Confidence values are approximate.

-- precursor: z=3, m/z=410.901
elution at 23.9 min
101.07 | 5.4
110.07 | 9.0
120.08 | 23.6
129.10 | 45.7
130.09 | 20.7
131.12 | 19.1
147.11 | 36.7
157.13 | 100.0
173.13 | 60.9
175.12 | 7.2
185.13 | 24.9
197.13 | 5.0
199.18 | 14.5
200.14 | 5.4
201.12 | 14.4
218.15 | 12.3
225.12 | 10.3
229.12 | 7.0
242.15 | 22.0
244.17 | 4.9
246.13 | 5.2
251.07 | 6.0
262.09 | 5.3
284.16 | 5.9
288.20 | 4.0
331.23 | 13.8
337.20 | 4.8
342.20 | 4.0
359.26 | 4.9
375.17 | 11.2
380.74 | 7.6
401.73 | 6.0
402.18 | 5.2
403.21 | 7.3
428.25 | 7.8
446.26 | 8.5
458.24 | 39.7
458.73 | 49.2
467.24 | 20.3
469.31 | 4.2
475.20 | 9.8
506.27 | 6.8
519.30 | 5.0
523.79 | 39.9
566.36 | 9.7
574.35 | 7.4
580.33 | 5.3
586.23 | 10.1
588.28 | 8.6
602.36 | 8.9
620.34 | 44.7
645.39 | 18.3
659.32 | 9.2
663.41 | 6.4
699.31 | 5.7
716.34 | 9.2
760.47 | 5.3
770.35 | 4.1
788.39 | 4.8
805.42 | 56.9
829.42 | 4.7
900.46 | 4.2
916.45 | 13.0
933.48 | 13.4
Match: ALIQC[Carbamidomethyl]AKDIAK [99%]
Modifications: carbamidomethylation on C5
Formula: C53H95N15O16S
Explained intensity: 63%
Bonds covered: 10 of 10
From protein: Vinculin (VCL, P18206)
Protein's organism: Homo sapiens
Measured neutral mass: 1229.681 Da
Order not shown by the fragments: none
Peak identities: 157.13 (a(2)); 805.42 (y(7)); 458.73 (y(8)-NH3(2+)); 129.10 (y(1)-H2O); 523.79 (y(9)(2+)); 458.24 (y(8)-H2O(2+)); 147.11 (y(1)); 185.13 (b(2)); 242.15 (int IQ); 130.09 (y(1)-NH3); 467.24 (y(8)(2+)); 645.39 (y(6)); 201.12 (y(2)-NH3); 331.23 (y(3)); 933.48 (y(8)); 916.45 (y(8)-NH3); 218.15 (y(2)); 475.20 (int C[Carbamidomethyl]AKD); 446.26 (y(4)); 428.25 (y(4)-H2O); 574.35 (y(5)); 403.21 (y(7)(2+)); 229.12 (int DI); 101.07 (Imm-Q); 200.14 (y(2)-H2O); 580.33 (y(10)(2+)); 402.18 (int IQC[Carbamidomethyl]); 788.39 (y(7)-NH3); 900.46 (b(8))

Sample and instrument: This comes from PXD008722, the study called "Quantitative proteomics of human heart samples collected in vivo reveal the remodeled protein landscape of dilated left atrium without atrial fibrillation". The material is from Homo sapiens. Conditions of this sample: material: right atrium biopsy; clinical group: mitral valve regurgitation; fraction: 5. The enzyme used for digestion was trypsin. Precursors were fragmented using HCD; instrument: Q Exactive.